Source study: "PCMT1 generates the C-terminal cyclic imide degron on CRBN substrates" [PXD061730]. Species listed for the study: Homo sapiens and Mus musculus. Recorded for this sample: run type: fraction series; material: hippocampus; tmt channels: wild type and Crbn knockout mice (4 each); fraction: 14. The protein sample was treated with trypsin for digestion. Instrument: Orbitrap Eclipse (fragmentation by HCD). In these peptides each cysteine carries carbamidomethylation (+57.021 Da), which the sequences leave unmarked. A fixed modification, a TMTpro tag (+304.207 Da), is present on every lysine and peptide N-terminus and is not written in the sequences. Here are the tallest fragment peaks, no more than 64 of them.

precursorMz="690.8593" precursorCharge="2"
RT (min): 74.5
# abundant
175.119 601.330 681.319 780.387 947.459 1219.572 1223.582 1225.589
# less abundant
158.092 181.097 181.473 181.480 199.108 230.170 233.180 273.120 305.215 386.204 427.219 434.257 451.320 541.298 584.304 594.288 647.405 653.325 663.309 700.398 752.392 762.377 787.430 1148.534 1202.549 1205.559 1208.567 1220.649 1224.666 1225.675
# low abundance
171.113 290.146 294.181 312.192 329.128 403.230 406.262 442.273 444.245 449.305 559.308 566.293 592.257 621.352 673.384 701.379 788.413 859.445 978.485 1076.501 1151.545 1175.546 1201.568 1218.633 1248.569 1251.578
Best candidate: ECSVPTLDR
Conf.: confident
Alternatives: n/a
Modifications: only the fixed ones; Calculated mass: 1379.7040 Da; Explained intensity: 51%; Backbone bonds with an ion: 7 of 8; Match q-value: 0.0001; Protein match: Complement factor H (Cfh, P06909)
Labelled peaks: 158.092 y1-NH3 | 171.113 internal PT-CO | 175.119 y1 | 181.097 internal PT-H2O | 199.108 internal PT | 273.120 y2-NH3 | 290.146 y2 | 294.181 internal PTL-H2O | 305.215 whole tag | 312.192 internal PTL | 386.204 y3-NH3 | 403.230 y3 | 406.262 a1 | 427.219 internal PTLD | 434.257 b1 | 566.293 a2 | 584.304 y5-NH3 | 594.288 b2 | 601.330 y5 | 653.325 a3 | 663.309 b3-H2O | 681.319 b3 | 700.398 y6 | 752.392 a4 | 762.377 b4-H2O | 780.387 b4 | 787.430 y7 | 947.459 y8 | 978.485 b6